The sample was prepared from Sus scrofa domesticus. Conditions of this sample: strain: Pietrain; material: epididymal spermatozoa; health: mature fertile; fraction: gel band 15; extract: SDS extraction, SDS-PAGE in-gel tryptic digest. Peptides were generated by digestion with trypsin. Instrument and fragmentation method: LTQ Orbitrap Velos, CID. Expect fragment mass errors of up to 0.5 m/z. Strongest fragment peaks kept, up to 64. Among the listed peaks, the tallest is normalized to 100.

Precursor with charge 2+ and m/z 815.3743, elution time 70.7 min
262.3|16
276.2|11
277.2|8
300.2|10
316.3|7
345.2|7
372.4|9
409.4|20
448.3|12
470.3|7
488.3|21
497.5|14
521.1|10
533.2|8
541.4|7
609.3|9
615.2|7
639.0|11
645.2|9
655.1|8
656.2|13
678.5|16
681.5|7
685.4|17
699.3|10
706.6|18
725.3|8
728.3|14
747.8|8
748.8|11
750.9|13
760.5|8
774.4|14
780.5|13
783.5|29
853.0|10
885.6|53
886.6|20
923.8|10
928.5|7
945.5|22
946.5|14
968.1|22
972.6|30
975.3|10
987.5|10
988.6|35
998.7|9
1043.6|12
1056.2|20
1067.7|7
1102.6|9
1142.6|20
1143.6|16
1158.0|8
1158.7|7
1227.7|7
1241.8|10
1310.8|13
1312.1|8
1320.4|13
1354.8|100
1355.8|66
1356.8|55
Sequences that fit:
#1 M(ox)GAPDSGLAEYLFDK (0.99)
Intensity explained: 41%
Bond coverage: 7 of 14
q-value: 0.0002
Observed mass: 1628.734 Da
Residues whose order the peaks leave open: M1-A3, P4-D5, S6-G7, A9-E10, Y11-L12, D14-K15
Fragment ions: y2 262.3 | y3 409.4 | y5 685.4 | y7 885.6 | y8 998.7 | y10 1142.6 | y12 1354.8 | b3 276.2 | b5 488.3 | b10 945.5 | b5-H2O 470.3 | b10-NH3 928.5 | a4 345.2 | y7 isotope 886.6 | b10 isotope 946.5 | y10 isotope 1143.6 | y12 isotope 1355.8